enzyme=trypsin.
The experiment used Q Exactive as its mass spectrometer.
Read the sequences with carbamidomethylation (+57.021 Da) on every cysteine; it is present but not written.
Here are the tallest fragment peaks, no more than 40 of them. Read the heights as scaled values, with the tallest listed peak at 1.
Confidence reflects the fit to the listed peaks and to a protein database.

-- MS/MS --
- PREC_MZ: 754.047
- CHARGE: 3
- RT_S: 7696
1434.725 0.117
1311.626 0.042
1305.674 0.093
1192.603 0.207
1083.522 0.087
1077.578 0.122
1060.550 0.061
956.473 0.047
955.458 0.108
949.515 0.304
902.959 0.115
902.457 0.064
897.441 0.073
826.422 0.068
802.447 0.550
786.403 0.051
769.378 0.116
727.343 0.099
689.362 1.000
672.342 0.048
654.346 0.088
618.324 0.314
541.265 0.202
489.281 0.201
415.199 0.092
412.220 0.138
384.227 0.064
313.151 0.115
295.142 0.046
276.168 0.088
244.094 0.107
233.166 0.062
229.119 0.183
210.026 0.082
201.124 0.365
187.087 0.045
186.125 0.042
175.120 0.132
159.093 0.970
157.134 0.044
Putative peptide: DIWPTNVEIDQFIAENVTR (prob. 99%)
Modifications: none
Monoisotopic mass: 2259.1172 Da
Explained intensity: 85%
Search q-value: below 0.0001
Precursor neutral mass: 2259.119 Da
What each peak is: imm. W 159.093; y1 175.120; a2 201.124; b2 229.119; int(DQ) 244.094; y2 276.168; int(PTN-H2O) 295.142; int(PTN) 313.151; int(PTNV) 412.220; b3 415.199; y4 489.281; int(PTNVE) 541.265; y5 618.324; int(PTNVEI) 654.346; y6 689.362; b6 727.343; y7 802.447; b7 826.422; y8 949.515; b8 955.458; y9-NH3 1060.550; y9 1077.578; y10 1192.603; b11 1311.626; y12 1434.725